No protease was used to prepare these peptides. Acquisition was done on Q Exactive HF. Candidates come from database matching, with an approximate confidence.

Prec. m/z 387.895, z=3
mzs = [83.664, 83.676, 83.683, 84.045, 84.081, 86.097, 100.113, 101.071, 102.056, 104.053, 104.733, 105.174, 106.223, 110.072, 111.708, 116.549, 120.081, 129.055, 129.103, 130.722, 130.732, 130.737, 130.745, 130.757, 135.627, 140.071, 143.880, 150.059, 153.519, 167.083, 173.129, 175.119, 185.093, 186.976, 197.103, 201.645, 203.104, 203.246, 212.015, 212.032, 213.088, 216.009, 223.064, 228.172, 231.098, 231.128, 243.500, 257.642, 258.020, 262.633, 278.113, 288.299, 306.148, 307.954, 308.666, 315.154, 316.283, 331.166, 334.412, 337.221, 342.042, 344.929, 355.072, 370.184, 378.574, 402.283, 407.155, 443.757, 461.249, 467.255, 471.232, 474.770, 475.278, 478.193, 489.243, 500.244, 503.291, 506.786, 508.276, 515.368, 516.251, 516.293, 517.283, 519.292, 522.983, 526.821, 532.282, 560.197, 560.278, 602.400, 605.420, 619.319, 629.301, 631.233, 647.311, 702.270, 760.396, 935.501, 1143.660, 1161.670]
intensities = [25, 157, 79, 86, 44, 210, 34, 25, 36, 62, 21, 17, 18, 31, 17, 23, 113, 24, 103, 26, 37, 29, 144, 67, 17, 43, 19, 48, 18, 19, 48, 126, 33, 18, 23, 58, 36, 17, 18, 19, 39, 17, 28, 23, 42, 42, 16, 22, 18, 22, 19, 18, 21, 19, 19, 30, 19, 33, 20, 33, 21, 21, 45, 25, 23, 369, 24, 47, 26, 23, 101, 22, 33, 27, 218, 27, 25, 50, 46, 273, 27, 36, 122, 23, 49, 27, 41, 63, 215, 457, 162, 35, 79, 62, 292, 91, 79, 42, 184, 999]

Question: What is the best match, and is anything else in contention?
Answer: GRSSTASLVKR, 0.99

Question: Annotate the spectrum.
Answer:
175.119 → y1
402.283 → y3
201.645 → y3^2+
515.368 → y4
602.400 → y5
337.221 → y6^2+
489.243 → b5
560.278 → b6
647.311 → b7
760.396 → b8
197.103 → b2-NH3
370.184 → b4-H2O
471.232 → b5-H2O
629.301 → b7-H2O
315.154 → b7-H2O^2+
461.249 → a5
532.282 → a6
619.319 → a7
1161.670 → p
84.081 → imm K-NH3
86.097 → imm L/I

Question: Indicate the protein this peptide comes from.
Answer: WD repeat-containing protein 46 (WDR46, O15213), residues 558 to 568.

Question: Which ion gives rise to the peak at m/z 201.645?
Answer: The peak at m/z 201.645 belongs to y3^2+, i.e. the last 3 residues (VKR), charge 2+.

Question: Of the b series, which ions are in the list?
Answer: b5, b6, b7 and b8.

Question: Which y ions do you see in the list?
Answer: y1, y3, y4, y5 and y6.